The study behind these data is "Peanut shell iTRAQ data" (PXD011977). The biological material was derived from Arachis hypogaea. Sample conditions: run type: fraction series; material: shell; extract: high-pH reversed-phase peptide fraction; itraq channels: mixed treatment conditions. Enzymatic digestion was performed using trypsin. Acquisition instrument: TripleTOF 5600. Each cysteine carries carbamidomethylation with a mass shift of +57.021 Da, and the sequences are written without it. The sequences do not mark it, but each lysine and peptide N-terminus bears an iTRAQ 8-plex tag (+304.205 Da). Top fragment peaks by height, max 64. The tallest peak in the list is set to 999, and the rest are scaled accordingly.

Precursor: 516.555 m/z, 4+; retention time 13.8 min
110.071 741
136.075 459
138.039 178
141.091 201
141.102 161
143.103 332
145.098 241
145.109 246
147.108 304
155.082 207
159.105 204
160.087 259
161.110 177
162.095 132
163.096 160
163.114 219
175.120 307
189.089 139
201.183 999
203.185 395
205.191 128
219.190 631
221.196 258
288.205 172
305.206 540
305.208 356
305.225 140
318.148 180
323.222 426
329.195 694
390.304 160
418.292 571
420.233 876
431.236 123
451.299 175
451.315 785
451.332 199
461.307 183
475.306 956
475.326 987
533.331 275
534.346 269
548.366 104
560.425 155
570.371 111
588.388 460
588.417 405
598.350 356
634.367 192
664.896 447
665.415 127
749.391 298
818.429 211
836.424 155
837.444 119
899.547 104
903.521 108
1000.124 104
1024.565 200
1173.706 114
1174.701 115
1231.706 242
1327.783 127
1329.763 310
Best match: IGIM[Oxidation]PGYIHKPGR 0.99
Modified residues: oxidation on M4
Calculated monoisotopic mass: 2062.1971 Da
Backbone bonds with an ion: 7 of 12
Measured neutral mass: 2062.191 Da
Residues whose order the peaks leave open: I3-M4, Y7-K10, P11-G12
Identified fragments: 175.120 y1 | 329.195 y3 | 1174.701 y7 | 1231.706 y8 | 664.896 y9 2+ | 418.292 b1 | 475.326 b2 | 390.304 a1 | 318.148 int(GIM[Oxidation]) | 110.071 H immonium | 136.075 Y immonium